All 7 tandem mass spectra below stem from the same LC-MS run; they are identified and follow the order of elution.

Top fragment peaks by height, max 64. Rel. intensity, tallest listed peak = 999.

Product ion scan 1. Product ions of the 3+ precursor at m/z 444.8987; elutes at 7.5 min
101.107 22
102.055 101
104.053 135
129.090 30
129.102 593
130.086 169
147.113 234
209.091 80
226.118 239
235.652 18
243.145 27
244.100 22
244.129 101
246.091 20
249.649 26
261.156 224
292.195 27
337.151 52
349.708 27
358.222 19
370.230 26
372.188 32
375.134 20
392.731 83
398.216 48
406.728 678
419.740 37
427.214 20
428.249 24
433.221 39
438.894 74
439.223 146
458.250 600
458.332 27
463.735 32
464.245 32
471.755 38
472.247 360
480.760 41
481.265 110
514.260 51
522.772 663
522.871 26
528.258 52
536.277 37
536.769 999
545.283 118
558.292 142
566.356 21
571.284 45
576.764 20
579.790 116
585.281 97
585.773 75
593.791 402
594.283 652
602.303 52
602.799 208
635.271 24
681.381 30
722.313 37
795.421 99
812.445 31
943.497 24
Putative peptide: RRGQISNMENK (almost certain, 99%)
Intensity explained: 59% | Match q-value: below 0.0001
Annotation:
101.107 22 imm. K
102.055 101 imm. E
104.053 135 imm. M
129.090 30 n/a
129.102 593 y1-H2O+
130.086 169 y1-NH3+
147.113 234 y1+
209.091 80 n/a
226.118 239 n/a
235.652 18 n/a
243.145 27 y2-H2O+
244.100 22 n/a
244.129 101 y2-NH3+
246.091 20 internal NM
249.649 26 b4++
261.156 224 y2+
292.195 27 n/a
337.151 52 n/a
349.708 27 b6++
358.222 19 n/a
370.230 26 b3+
372.188 32 y3-H2O+
375.134 20 internal NME
392.731 83 n/a
398.216 48 b7-NH3++
406.728 678 b7++
419.740 37 n/a
427.214 20 n/a
428.249 24 n/a
433.221 39 n/a
438.894 74 p-H2O+++
439.223 146 p-NH3+++
458.250 600 n/a
458.332 27 n/a
463.735 32 b8-NH3++
464.245 32 n/a
471.755 38 n/a
472.247 360 b8++
480.760 41 n/a
481.265 110 b4-NH3+
514.260 51 n/a
522.772 663 n/a
522.871 26 n/a
528.258 52 b9-NH3++
536.277 37 n/a
536.769 999 b9++
545.283 118 n/a
558.292 142 n/a
566.356 21 n/a
571.284 45 n/a
576.764 20 n/a
579.790 116 y10-H2O++
585.281 97 b10-NH3++
585.773 75 n/a
593.791 402 b10++
594.283 652 n/a
602.303 52 n/a
602.799 208 n/a
635.271 24 n/a
681.381 30 b6-NH3+
722.313 37 y6+
795.421 99 b7-NH3+
812.445 31 b7+
943.497 24 b8+

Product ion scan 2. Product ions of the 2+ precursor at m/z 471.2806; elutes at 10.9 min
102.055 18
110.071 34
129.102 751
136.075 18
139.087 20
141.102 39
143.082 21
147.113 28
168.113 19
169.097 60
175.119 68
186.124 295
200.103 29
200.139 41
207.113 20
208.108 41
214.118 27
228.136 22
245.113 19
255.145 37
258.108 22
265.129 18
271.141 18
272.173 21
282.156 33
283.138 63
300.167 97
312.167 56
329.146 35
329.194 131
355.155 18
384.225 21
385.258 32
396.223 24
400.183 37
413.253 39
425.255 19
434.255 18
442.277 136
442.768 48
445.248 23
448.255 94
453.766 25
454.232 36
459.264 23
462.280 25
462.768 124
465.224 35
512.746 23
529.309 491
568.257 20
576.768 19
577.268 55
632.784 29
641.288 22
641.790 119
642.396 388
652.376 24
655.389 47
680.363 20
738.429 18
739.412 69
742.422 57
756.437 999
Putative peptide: GKNLSIGPR (almost certain, 99%)
Intensity explained: 65% | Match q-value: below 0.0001
Annotation:
102.055 18 n/a
110.071 34 n/a
129.102 751 n/a
136.075 18 n/a
139.087 20 n/a
141.102 39 n/a
143.082 21 n/a
147.113 28 n/a
168.113 19 b2-H2O+
169.097 60 b2-NH3+
175.119 68 y1+
186.124 295 b2+
200.103 29 n/a
200.139 41 internal NL-CO
207.113 20 n/a
208.108 41 n/a
214.118 27 n/a
228.136 22 internal NL
245.113 19 n/a
255.145 37 y2-NH3+
258.108 22 n/a
265.129 18 n/a
271.141 18 n/a
272.173 21 y2+
282.156 33 b3-H2O+
283.138 63 b3-NH3+
300.167 97 b3+
312.167 56 y3-NH3+
329.146 35 n/a
329.194 131 y3+
355.155 18 n/a
384.225 21 b8++
385.258 32 a4+
396.223 24 b4-NH3+
400.183 37 n/a
413.253 39 b4+
425.255 19 y4-NH3+
434.255 18 y8-NH3++
442.277 136 y4+
442.768 48 y8++
445.248 23 n/a
448.255 94 n/a
453.766 25 n/a
454.232 36 n/a
459.264 23 n/a
462.280 25 p-H2O++
462.768 124 p-NH3++
465.224 35 n/a
512.746 23 n/a
529.309 491 y5+
568.257 20 n/a
576.768 19 n/a
577.268 55 n/a
632.784 29 n/a
641.288 22 n/a
641.790 119 n/a
642.396 388 y6+
652.376 24 b7-H2O+
655.389 47 n/a
680.363 20 n/a
738.429 18 y7-H2O+
739.412 69 y7-NH3+
742.422 57 n/a
756.437 999 y7+

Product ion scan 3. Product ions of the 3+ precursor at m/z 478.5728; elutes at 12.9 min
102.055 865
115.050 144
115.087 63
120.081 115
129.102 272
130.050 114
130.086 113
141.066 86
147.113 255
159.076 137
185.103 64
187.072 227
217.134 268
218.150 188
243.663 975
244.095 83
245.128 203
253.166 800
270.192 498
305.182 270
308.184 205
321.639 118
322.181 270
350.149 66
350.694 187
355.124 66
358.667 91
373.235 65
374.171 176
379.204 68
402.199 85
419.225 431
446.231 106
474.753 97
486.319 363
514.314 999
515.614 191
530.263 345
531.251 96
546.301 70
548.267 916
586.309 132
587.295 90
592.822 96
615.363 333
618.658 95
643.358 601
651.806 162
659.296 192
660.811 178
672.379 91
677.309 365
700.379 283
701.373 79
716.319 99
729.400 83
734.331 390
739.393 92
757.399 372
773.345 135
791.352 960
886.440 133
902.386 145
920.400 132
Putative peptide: IRPFEGGEENSAK (almost certain, 99%)
Intensity explained: 80% | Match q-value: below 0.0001
Annotation:
102.055 865 imm. E
115.050 144 internal GG
115.087 63 n/a
120.081 115 imm. F
129.102 272 y1-H2O+
130.050 114 n/a
130.086 113 y1-NH3+
141.066 86 internal SA-H2O
147.113 255 y1+
159.076 137 internal SA
185.103 64 n/a
187.072 227 internal EG
217.134 268 internal PF-CO
218.150 188 y2+
243.663 975 n/a
244.095 83 internal EN
245.128 203 internal PF
253.166 800 b2-NH3+
270.192 498 b2+
305.182 270 y3+
308.184 205 n/a
321.639 118 n/a
322.181 270 b5++
350.149 66 n/a
350.694 187 b6++
355.124 66 n/a
358.667 91 y7-H2O++
373.235 65 n/a
374.171 176 internal PFE
379.204 68 b7++
402.199 85 y4-NH3+
419.225 431 y4+
446.231 106 n/a
474.753 97 n/a
486.319 363 a4+
514.314 999 b4+
515.614 191 n/a
530.263 345 n/a
531.251 96 n/a
546.301 70 n/a
548.267 916 y5+
586.309 132 n/a
587.295 90 n/a
592.822 96 n/a
615.363 333 a5+
618.658 95 n/a
643.358 601 b5+
651.806 162 y12-H2O++
659.296 192 y6-H2O+
660.811 178 y12++
672.379 91 a6+
677.309 365 y6+
700.379 283 b6+
701.373 79 n/a
716.319 99 y7-H2O+
729.400 83 a7+
734.331 390 y7+
739.393 92 b7-H2O+
757.399 372 b7+
773.345 135 y8-H2O+
791.352 960 y8+
886.440 133 b8+
902.386 145 y9-H2O+
920.400 132 y9+

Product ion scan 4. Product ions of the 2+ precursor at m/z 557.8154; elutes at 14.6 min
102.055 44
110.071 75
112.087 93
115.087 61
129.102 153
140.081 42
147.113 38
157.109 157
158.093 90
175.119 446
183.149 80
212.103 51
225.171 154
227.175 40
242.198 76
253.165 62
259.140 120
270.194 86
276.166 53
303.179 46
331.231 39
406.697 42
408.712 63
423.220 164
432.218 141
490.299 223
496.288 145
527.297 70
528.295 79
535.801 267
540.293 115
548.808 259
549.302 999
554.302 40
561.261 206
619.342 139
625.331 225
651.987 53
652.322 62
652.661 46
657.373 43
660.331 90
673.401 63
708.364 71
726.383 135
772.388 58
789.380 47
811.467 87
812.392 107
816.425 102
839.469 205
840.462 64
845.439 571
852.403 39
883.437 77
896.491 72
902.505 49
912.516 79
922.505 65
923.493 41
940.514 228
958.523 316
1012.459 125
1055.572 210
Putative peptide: RLPEETLTR (almost certain, 99%)
Intensity explained: 63% | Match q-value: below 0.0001
Annotation:
102.055 44 imm. E
110.071 75 n/a
112.087 93 imm. R-NH3
115.087 61 n/a
129.102 153 n/a
140.081 42 n/a
147.113 38 n/a
157.109 157 y1-H2O+
158.093 90 y1-NH3+
175.119 446 y1+
183.149 80 n/a
212.103 51 n/a
225.171 154 n/a
227.175 40 n/a
242.198 76 a2+
253.165 62 b2-NH3+
259.140 120 y2-NH3+
270.194 86 b2+
276.166 53 y2+
303.179 46 n/a
331.231 39 n/a
406.697 42 n/a
408.712 63 n/a
423.220 164 y7++
432.218 141 n/a
490.299 223 y4+
496.288 145 b4+
527.297 70 n/a
528.295 79 n/a
535.801 267 n/a
540.293 115 n/a
548.808 259 p-H2O++
549.302 999 p-NH3++
554.302 40 n/a
561.261 206 n/a
619.342 139 y5+
625.331 225 b5+
651.987 53 n/a
652.322 62 n/a
652.661 46 n/a
657.373 43 n/a
660.331 90 n/a
673.401 63 n/a
708.364 71 b6-H2O+
726.383 135 b6+
772.388 58 n/a
789.380 47 n/a
811.467 87 a7+
812.392 107 n/a
816.425 102 n/a
839.469 205 b7+
840.462 64 n/a
845.439 571 y7+
852.403 39 n/a
883.437 77 n/a
896.491 72 n/a
902.505 49 n/a
912.516 79 a8+
922.505 65 b8-H2O+
923.493 41 b8-NH3+
940.514 228 b8+
958.523 316 y8+
1012.459 125 n/a
1055.572 210 n/a
Another precursor seems to contribute: IGRPDASDAEVEEAGR/3 at m/z 557.94, with 303.179 (y3+) | 432.218 (y4+) | 561.261 (y5+) | 660.331 (y6+) | 789.380 (y7+) | 812.392 (b8+)

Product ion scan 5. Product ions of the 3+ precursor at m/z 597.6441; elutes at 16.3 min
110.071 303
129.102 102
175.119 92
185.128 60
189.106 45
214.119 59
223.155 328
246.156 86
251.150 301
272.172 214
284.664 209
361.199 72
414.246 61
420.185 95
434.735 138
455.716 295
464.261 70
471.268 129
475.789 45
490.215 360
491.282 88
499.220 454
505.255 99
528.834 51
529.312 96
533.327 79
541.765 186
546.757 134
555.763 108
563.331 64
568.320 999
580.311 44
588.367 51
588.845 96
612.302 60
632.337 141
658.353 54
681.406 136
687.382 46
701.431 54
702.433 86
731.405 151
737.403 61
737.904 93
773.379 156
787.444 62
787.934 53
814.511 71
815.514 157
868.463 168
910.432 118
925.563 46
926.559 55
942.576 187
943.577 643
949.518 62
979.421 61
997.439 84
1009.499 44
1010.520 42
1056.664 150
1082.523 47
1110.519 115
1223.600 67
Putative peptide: TDEARHEASILPGPAAR (almost certain, 99%)
Intensity explained: 41% | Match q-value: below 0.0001
Annotation:
110.071 303 imm. H
129.102 102 n/a
175.119 92 y1+
185.128 60 n/a
189.106 45 n/a
214.119 59 n/a
223.155 328 n/a
246.156 86 y2+
251.150 301 n/a
272.172 214 n/a
284.664 209 y6++
361.199 72 n/a
414.246 61 y4+
420.185 95 b7++
434.735 138 n/a
455.716 295 n/a
464.261 70 n/a
471.268 129 y5+
475.789 45 n/a
490.215 360 b9-H2O++
491.282 88 n/a
499.220 454 b9++
505.255 99 n/a
528.834 51 n/a
529.312 96 n/a
533.327 79 n/a
541.765 186 n/a
546.757 134 b10-H2O++
555.763 108 b10++
563.331 64 n/a
568.320 999 y6+
580.311 44 n/a
588.367 51 n/a
588.845 96 n/a
612.302 60 b11++
632.337 141 n/a
658.353 54 n/a
681.406 136 y7+
687.382 46 n/a
701.431 54 n/a
702.433 86 n/a
731.405 151 n/a
737.403 61 n/a
737.904 93 n/a
773.379 156 n/a
787.444 62 n/a
787.934 53 n/a
814.511 71 n/a
815.514 157 n/a
868.463 168 n/a
910.432 118 n/a
925.563 46 n/a
926.559 55 n/a
942.576 187 n/a
943.577 643 n/a
949.518 62 n/a
979.421 61 b9-H2O+
997.439 84 b9+
1009.499 44 n/a
1010.520 42 n/a
1056.664 150 n/a
1082.523 47 a10+
1110.519 115 b10+
1223.600 67 b11+

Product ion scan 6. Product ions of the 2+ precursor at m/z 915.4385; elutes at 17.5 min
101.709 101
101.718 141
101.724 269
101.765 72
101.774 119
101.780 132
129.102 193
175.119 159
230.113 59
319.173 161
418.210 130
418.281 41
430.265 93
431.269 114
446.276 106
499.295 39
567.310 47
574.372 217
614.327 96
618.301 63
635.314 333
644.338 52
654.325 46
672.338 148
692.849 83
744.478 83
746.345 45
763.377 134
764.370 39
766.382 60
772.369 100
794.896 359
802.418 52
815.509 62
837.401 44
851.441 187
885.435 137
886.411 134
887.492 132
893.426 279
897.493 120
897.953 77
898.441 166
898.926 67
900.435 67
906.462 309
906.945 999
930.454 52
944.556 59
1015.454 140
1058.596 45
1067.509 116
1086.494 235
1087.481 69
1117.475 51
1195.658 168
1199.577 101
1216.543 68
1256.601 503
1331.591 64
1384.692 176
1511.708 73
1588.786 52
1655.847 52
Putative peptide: TQIRDVCNHPAFEGSR (highly likely, 90%)
Intensity explained: 14% | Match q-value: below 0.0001
Annotation:
101.709 101 n/a
101.718 141 n/a
101.724 269 n/a
101.765 72 n/a
101.774 119 n/a
101.780 132 n/a
129.102 193 n/a
175.119 159 y1+
230.113 59 b2+
319.173 161 y3+
418.210 130 n/a
418.281 41 n/a
430.265 93 n/a
431.269 114 n/a
446.276 106 n/a
499.295 39 b4+
567.310 47 n/a
574.372 217 n/a
614.327 96 b5+
618.301 63 b11++
635.314 333 n/a
644.338 52 n/a
654.325 46 n/a
672.338 148 n/a
692.849 83 n/a
744.478 83 n/a
746.345 45 y7-NH3+
763.377 134 y7+
764.370 39 n/a
766.382 60 n/a
772.369 100 n/a
794.896 359 n/a
802.418 52 n/a
815.509 62 n/a
837.401 44 n/a
851.441 187 n/a
885.435 137 n/a
886.411 134 n/a
887.492 132 n/a
893.426 279 n/a
897.493 120 n/a
897.953 77 n/a
898.441 166 n/a
898.926 67 n/a
900.435 67 y8+
906.462 309 n/a
906.945 999 n/a
930.454 52 b8+
944.556 59 n/a
1015.454 140 n/a
1058.596 45 n/a
1067.509 116 b9+
1086.494 235 n/a
1087.481 69 n/a
1117.475 51 y10+
1195.658 168 n/a
1199.577 101 n/a
1216.543 68 y11+
1256.601 503 n/a
1331.591 64 y12+
1384.692 176 n/a
1511.708 73 b13+
1588.786 52 n/a
1655.847 52 n/a

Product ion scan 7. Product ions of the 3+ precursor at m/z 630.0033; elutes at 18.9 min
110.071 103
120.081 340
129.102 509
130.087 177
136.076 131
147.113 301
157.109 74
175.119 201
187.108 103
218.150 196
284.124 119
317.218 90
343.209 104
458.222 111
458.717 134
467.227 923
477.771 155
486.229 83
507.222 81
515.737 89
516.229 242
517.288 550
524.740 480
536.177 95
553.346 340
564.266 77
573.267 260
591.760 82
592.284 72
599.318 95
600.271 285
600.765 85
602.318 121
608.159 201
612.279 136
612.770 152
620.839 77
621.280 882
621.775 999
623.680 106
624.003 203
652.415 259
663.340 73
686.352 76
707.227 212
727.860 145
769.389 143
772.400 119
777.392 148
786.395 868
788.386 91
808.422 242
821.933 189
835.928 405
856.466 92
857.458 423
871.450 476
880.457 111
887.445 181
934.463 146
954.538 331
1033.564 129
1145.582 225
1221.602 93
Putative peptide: REEALSTFPGRTPEVAK (highly likely, 90%)
Intensity explained: 32% | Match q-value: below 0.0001
Annotation:
110.071 103 n/a
120.081 340 imm. F
129.102 509 y1-H2O+
130.087 177 y1-NH3+
136.076 131 n/a
147.113 301 y1+
157.109 74 n/a
175.119 201 n/a
187.108 103 n/a
218.150 196 y2+
284.124 119 n/a
317.218 90 y3+
343.209 104 n/a
458.222 111 n/a
458.717 134 n/a
467.227 923 n/a
477.771 155 y9++
486.229 83 b4+
507.222 81 n/a
515.737 89 n/a
516.229 242 n/a
517.288 550 n/a
524.740 480 n/a
536.177 95 n/a
553.346 340 n/a
564.266 77 n/a
573.267 260 n/a
591.760 82 n/a
592.284 72 n/a
599.318 95 b5+
600.271 285 n/a
600.765 85 n/a
602.318 121 n/a
608.159 201 n/a
612.279 136 n/a
612.770 152 n/a
620.839 77 n/a
621.280 882 n/a
621.775 999 n/a
623.680 106 n/a
624.003 203 p-H2O+++
652.415 259 n/a
663.340 73 n/a
686.352 76 b6+
707.227 212 n/a
727.860 145 n/a
769.389 143 b7-H2O+
772.400 119 n/a
777.392 148 b14-H2O++
786.395 868 b14++
788.386 91 n/a
808.422 242 n/a
821.933 189 n/a
835.928 405 b15++
856.466 92 n/a
857.458 423 n/a
871.450 476 b16++
880.457 111 n/a
887.445 181 n/a
934.463 146 b8+
954.538 331 y9+
1033.564 129 n/a
1145.582 225 n/a
1221.602 93 n/a

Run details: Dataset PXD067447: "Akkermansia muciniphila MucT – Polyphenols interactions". The sample was sourced from Akkermansia muciniphila ATCC BAA-835. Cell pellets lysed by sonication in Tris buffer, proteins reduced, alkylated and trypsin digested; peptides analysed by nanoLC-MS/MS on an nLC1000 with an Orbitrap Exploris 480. The sample: strain: MucT (ATCC BAA-835); material: cells; medium: basal medium; treatment: vehicle control; time: 21 h. The peptides come from proteins digested with trypsin. Instrument and fragmentation method: Orbitrap Exploris 480, HCD.